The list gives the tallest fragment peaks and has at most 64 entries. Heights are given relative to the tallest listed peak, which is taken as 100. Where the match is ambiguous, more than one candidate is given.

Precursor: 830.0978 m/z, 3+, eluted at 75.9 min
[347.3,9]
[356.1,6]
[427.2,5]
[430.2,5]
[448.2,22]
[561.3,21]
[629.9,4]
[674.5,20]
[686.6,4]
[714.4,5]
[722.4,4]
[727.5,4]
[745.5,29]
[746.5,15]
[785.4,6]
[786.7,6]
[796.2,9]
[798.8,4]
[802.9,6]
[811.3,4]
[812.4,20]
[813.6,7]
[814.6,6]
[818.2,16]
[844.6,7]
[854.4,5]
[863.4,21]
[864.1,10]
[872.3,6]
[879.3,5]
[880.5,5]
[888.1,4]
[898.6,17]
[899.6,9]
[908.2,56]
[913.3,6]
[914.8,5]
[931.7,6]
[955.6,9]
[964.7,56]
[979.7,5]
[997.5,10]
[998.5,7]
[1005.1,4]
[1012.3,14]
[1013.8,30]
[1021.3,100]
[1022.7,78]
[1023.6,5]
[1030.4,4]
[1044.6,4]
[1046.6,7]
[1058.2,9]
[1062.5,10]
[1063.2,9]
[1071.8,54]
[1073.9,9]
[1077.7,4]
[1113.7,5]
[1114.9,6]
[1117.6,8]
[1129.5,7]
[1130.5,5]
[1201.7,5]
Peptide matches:
#1 EMLAPTAAIVGM[Oxidation]GLADSVALITDGR (prob. 0.99)
Formula: C106H182N28O36S2
Mass error: +0.1 ppm
Matched intensity: 75%
Cleavages seen: 18 of 24
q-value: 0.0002
Precursor neutral mass: 2487.272 Da
Stretches of unproven order: E1-M2, P5-A7, G11-M12, D23-R25
Assignments:
347.3,y3
427.2,b4-H2O
430.2,y4-H2O
448.2,y4
561.3,y5
629.9,b13^2
674.5,y6
714.4,b7
727.5,y7-H2O
745.5,y7
785.4,b8
796.2,y16^2
844.6,y8
880.5,b9-H2O
888.1,y18^2
898.6,b9
899.6,b9 M+1
908.2,b19^2
931.7,y9
955.6,b20-H2O^2
964.7,b20^2
997.5,b10
998.5,b10 M+1
1012.3,b21-H2O^2
1013.8,y21-H2O^2
1021.3,b21^2
1022.7,y21^2
1046.6,y10
1058.2,y22^2
1062.5,b22-H2O^2
1071.8,b22^2
1114.9,y23^2
1117.6,y11
1201.7,b12

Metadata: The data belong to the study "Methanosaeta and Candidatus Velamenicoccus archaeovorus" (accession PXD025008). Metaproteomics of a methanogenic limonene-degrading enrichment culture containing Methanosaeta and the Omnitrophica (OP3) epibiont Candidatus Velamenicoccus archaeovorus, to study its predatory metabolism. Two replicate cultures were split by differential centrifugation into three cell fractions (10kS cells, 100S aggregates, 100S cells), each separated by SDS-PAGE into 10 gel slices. Recorded for this sample: run type: fraction series; organism: Methanosaeta and Candidatus Velamenicoccus archaeovorus (enrichment culture); material: cells; medium: methanogenic medium with limonene as carbon source; extract: 10 000 S pellet (10kS cells); fraction: gel slice 02. The enzyme used for digestion was trypsin. The fragmentation method was CID, and the measurements were made on LTQ Orbitrap Velos. The fragment scans are low resolution (about ±0.5 m/z).